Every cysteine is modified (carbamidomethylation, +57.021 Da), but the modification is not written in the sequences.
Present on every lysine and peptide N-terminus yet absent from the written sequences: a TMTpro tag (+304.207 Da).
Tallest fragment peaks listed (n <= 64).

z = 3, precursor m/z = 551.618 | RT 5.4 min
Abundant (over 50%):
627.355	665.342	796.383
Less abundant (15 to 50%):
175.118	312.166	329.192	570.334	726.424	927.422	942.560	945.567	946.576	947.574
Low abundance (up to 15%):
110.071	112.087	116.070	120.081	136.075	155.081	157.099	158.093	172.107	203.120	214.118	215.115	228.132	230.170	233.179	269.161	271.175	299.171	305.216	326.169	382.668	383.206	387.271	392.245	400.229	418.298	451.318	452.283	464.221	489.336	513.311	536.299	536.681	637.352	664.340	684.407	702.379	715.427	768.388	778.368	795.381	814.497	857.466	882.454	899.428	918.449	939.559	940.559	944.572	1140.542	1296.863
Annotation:
112.087,immonium R-NH3
155.081,int PG
157.099,int VG
158.093,y1-NH3
175.118,y1
214.118,int VGG
215.115,y2-NH3
228.132,int GGL
299.171,int GGLA
305.216,tag ion
312.166,y3-NH3
329.192,y3
383.206,y4-NH3
392.245,b1
400.229,y4
513.311,y5
536.299,b3
570.334,y6
627.355,y7
665.342,b4
726.424,y8
768.388,a5
778.368,b5-H2O
796.383,b5
857.466,y9
899.428,a6
927.422,b6
1140.542,b9
Putative peptide: SSGEMMVGGLAPGR
Est. probability: 99%
PTMs: only the fixed ones | Calculated monoisotopic mass: 1651.8347 Da | Bond coverage: 11 of 13 | Protein: Glial fibrillary acidic protein (GFAP, P14136) | Taxon: Homo sapiens | Order not shown by the fragments: S2-G3, P12-G13

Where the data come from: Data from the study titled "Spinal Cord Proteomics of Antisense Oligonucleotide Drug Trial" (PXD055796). The biological material was derived from Homo sapiens. Experimental condition: run type: fraction series; material: spinal cord tissue; extract: high-pH reversed-phase peptide fraction; fraction: 87. Peptides were produced with trypsin as the protease. The measurements used Orbitrap Astral as the mass spectrometer and HCD for fragmentation.